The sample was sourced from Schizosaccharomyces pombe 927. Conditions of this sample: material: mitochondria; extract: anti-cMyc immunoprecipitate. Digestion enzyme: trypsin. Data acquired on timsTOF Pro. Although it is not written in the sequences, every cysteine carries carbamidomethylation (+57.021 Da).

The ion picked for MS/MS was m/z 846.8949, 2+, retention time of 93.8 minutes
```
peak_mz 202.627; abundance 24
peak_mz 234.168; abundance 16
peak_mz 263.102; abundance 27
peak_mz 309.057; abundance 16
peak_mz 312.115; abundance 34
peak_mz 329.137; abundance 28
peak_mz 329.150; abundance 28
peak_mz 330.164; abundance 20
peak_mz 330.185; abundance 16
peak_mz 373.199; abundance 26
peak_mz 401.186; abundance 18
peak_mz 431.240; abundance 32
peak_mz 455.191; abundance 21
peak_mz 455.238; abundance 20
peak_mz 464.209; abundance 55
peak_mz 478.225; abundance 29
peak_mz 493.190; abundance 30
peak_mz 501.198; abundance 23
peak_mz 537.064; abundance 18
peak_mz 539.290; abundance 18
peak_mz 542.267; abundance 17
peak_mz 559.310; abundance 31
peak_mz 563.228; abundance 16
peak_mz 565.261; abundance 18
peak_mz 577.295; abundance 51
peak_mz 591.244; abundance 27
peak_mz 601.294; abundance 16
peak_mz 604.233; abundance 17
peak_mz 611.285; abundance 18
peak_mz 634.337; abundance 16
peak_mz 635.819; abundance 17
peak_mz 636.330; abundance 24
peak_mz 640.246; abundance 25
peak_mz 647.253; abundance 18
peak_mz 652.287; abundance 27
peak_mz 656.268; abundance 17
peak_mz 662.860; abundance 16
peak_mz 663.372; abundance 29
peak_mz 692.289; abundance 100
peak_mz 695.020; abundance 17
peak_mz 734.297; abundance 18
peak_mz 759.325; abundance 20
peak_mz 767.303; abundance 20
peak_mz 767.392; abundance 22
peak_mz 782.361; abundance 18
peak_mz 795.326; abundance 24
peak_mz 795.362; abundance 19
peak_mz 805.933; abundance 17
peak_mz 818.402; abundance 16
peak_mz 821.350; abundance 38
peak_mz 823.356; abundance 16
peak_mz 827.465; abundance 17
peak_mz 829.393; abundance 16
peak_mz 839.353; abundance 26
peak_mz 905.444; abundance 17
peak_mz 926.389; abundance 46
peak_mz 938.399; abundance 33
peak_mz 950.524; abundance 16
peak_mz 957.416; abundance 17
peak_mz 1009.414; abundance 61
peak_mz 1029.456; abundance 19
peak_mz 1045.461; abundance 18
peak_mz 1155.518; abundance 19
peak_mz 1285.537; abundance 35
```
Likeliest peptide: AQEFDTFSTQFLSTA
Chance of being right: 0.90
Mods: none
Elemental formula: C76H109N17O27
Share of listed intensity explained: 29%
Backbone bonds with an ion: 6 of 14
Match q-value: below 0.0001
Protein: Probable coatomer subunit epsilon (sec28, O74767)
Location: 274-288
Protein's organism: Schizosaccharomyces pombe
Neutral mass: 1691.775 Da
Stretches of unproven order: A1-E3, F4-D5, T9-Q10, F11-A15
Fragment annotation: y7+ (767.392); b3+ (329.150); b5+ (591.244); b6+ (692.289); b7+ (839.353); b8+ (926.389); b10+ (1155.518); b3-NH3+ (312.115); b7-H2O+ (821.350); b9-H2O+ (1009.414); b11-NH3+ (1285.537); int. EFDT (493.190)